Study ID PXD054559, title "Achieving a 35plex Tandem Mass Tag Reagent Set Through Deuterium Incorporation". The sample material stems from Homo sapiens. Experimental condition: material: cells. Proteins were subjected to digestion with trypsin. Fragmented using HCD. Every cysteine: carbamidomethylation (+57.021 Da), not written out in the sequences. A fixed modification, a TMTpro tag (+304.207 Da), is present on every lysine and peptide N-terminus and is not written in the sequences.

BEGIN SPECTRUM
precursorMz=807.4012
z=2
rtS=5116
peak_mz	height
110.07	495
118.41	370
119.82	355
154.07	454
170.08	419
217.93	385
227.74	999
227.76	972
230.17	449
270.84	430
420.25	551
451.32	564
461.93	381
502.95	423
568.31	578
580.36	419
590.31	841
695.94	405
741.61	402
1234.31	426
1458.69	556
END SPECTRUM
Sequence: unknown